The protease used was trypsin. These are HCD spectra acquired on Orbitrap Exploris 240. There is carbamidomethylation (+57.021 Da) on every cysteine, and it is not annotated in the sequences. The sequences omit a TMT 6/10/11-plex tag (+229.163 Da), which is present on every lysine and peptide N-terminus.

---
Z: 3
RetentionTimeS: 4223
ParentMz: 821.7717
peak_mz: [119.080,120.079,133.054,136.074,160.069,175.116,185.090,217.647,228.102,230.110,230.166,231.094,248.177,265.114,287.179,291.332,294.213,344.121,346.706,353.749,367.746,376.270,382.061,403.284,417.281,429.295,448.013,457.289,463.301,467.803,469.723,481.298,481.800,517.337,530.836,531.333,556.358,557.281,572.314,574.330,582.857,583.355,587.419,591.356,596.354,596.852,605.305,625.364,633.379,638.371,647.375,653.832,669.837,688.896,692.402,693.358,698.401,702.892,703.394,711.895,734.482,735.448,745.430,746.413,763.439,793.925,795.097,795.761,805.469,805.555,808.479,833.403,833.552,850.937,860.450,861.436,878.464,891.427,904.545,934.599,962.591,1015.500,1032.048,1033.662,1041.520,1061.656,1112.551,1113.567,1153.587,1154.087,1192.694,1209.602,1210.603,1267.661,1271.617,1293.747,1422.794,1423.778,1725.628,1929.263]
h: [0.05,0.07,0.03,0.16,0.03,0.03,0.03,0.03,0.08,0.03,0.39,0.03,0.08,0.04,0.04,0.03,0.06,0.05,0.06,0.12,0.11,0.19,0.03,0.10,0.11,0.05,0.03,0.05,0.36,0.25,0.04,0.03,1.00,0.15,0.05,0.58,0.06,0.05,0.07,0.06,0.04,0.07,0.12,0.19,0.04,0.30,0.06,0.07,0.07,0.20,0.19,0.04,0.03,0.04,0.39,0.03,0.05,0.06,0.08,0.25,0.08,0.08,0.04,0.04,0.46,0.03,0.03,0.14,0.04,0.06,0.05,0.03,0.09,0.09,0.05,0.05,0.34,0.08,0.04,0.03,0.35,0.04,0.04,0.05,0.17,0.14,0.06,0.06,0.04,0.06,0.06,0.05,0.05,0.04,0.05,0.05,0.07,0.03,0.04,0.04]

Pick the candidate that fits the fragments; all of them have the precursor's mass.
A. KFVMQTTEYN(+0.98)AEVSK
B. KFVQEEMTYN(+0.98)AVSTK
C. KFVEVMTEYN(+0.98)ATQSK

Chosen: C (KFVEVMTEYN(+0.98)ATQSK). The matched b and y ions number 10 for A, 7 for B and 25 for C.

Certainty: 0.99
What each peak is: 120.079 (immonium F), 136.074 (immonium Y), 230.110 (TQ internal), 230.166 (cleaved tag), 231.094 (TE internal), 287.179 (y3-H2O++), 294.213 (b1++), 346.706 (y4++), 367.746 (b2++), 376.270 (y1), 417.281 (b3++), 463.301 (y2), 481.800 (b4++), 531.333 (b5++), 574.330 (y3-NH3), 587.419 (b1), 591.356 (y3), 596.852 (b6++), 638.371 (b7-H2O++), 647.375 (b7++), 692.402 (y4), 702.892 (b8-H2O++), 703.394 (b8-H2O++ isotope), 711.895 (b8++), 734.482 (b2), 745.430 (y5-H2O), 746.413 (y5-NH3), 763.439 (y5), 805.555 (a3), 833.552 (b3), 850.937 (b10++), 860.450 (y6-H2O), 861.436 (y6-NH3), 878.464 (y6), 934.599 (a4), 962.591 (b4), 1033.662 (a5), 1041.520 (y7), 1061.656 (b5), 1192.694 (b6), 1271.617 (y9), 1293.747 (b7), 1422.794 (b8)